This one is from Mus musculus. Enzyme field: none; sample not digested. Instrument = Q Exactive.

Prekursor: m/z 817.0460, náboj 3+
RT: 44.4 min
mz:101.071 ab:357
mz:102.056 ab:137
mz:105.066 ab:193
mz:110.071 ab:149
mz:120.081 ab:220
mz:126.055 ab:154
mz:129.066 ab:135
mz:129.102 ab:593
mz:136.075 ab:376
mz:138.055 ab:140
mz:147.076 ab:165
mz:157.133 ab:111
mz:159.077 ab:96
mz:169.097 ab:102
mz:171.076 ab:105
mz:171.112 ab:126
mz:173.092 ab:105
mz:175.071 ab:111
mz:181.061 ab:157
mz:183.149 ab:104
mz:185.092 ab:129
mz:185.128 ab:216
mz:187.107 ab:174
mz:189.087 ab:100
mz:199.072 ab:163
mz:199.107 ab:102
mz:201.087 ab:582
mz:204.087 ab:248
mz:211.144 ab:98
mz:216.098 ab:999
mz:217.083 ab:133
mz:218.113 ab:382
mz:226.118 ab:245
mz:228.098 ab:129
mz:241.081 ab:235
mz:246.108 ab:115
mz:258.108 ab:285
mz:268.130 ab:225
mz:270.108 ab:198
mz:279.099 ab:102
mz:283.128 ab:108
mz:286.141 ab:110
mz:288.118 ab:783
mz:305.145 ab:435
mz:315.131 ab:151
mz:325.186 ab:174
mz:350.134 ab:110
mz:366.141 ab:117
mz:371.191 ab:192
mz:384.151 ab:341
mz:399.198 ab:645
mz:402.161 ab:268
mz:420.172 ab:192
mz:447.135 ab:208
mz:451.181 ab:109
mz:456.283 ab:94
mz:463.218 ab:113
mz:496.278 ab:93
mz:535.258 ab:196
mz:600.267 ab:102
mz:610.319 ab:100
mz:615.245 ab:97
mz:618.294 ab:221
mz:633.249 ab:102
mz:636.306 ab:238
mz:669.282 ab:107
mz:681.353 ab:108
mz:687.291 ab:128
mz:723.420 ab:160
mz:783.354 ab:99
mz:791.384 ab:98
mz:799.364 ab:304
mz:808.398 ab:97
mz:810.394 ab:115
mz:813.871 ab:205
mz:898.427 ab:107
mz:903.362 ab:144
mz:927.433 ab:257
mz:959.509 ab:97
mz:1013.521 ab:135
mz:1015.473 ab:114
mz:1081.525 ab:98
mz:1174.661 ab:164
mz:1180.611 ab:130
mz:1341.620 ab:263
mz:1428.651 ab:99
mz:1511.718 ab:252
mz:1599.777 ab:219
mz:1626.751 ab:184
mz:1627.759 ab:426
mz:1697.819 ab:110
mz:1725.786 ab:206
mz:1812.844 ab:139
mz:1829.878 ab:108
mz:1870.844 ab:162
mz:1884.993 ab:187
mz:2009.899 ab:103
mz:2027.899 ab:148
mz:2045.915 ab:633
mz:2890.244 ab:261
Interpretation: SSTGSPTSPINAEKLESEDDVSQA (prob. 90%)
Chemical formula: C99H161N27O45 | Matched intensity: 32% | Bonds covered: 6 of 23 | Observed mass: 2448.116 Da | Order not fixed by the main ion series: T3-S5, P6-E16, S17-D20, Q23-A24
What each peak is: y3-NH3+ = 288.118 | b20+ = 2045.915 | y2-NH3+ = 201.087 | y3+ = 305.145 | y2+ = 218.113 | imm. Q = 101.071 | b3-H2O+ = 258.108 | b5-H2O+ = 402.161 | internal SPT-H2O = 268.130 | b16+ = 1599.777 | internal SEDD = 447.135 | b5+ = 420.172 | internal PIN = 325.186 | a2+ = 147.076 | b4-H2O+ = 315.131 | b20-H2O+ = 2027.899 | imm. E = 102.056 | internal STG-H2O = 228.098 | b8-H2O+ = 687.291 | internal STG = 246.108 | y19++ = 1015.473 | b2+ = 175.071 | internal SPT = 286.141 | b7-H2O+ = 600.267 | internal PTSPIN = 610.319 | b16-H2O++ = 791.384 | internal PTSPI = 496.278